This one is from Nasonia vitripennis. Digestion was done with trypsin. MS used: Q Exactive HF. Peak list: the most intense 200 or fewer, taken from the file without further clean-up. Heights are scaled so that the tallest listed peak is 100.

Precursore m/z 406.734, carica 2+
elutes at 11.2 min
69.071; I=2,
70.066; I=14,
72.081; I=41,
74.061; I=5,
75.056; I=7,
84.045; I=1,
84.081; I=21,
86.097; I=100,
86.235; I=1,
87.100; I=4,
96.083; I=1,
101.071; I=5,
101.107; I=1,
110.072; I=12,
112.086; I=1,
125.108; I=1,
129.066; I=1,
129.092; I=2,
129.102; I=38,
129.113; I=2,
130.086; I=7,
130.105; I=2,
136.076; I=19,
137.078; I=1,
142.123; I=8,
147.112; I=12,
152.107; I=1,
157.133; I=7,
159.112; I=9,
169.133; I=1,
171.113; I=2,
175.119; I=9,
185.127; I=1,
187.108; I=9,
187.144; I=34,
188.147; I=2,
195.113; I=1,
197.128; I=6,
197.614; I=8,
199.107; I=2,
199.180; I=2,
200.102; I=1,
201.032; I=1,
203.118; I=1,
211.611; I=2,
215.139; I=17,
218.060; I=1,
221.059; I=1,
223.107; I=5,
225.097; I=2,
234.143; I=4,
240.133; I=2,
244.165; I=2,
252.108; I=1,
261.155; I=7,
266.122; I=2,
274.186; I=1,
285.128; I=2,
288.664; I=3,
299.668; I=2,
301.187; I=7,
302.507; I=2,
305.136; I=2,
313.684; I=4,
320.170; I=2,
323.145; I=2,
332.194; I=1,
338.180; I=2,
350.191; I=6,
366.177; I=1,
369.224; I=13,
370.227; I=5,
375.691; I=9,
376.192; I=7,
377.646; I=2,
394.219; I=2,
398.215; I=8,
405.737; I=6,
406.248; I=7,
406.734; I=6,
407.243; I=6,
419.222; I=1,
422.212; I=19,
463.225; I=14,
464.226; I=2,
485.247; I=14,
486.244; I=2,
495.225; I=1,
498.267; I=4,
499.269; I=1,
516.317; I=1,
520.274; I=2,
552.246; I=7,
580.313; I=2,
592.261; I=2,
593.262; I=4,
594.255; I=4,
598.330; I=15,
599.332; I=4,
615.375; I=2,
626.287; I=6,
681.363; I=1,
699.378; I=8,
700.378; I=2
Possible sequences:
* ITLSHNK (confidence 99%)
Modified residues: none
Formula: C35H61N11O11
Theoretical neutral mass: 811.4552 Da
Bond coverage: 6 of 6
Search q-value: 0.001
Protein: Ras suppressor protein 1 (100121535, A0A7M7G6H9)
Location: 60-66
Species: Nasonia vitripennis
Neutral mass: 811.453 Da
Fragment assignments: T immonium (74.061), K-NH3 immonium (84.081), L/I immonium (86.097), L/I immonium 13C (87.100), K immonium (101.107), H immonium (110.072), y(1)-H2O (129.102), y(1)-NH3 (130.086), y(1)-H2O 13C (130.105), y(1) (147.112), a(2) (187.144), a(2) 13C (188.147), b(2)-H2O (197.128), b(2) (215.139), SH internal (225.097), HN internal (252.108), y(2) (261.155), y(5)++ (299.668), LSH-H2O internal (320.170), LSH internal (338.180), y(6)++ (350.191), y(3) (398.215), precursor++ (406.734), y(4) (485.247), y(5)-H2O (580.313), y(5) (598.330), y(5) 13C (599.332), y(6)-H2O (681.363), y(6) (699.378), y(6) 13C (700.378)